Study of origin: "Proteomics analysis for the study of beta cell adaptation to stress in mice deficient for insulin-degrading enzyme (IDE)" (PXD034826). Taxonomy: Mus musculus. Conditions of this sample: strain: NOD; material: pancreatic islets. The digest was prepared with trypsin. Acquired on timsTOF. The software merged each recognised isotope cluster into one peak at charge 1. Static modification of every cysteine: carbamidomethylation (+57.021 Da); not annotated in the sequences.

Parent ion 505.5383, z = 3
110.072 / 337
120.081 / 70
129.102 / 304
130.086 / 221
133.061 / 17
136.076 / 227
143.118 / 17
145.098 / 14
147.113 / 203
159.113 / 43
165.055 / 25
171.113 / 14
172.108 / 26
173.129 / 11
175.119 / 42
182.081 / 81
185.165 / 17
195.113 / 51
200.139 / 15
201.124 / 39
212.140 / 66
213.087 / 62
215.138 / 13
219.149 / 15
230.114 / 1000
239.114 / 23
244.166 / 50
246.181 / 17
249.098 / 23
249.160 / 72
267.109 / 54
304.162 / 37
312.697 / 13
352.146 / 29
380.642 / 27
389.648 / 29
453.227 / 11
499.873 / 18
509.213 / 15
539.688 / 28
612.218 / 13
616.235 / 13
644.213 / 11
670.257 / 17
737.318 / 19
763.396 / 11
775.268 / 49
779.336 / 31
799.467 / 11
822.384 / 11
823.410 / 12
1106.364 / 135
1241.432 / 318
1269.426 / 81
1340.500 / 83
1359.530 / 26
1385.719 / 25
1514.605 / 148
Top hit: HEQNIDCGGGYVK and a calcium ion in place of two protons (+37.947 Da), position not fixed by the fragments (prob. 0.90)
Protein match: Calreticulin (Calr, P14211); Residues: 99-111; Organism: Mus musculus
Assigned peaks: {"y1": 147.113, "y2": 246.181, "b2": 267.109, "b4": 509.213, "b6": 775.268, "b10": 1106.364, "b11": 1269.426, "y1-H2O": 129.102, "y1-NH3": 130.086, "y11-NH3^2+": 616.235, "y12-H2O": 1359.530, "b2-H2O": 249.098, "a2": 239.114, "a11": 1241.432, "precursor": 1514.605, "immonium H": 110.072, "immonium Y": 136.076}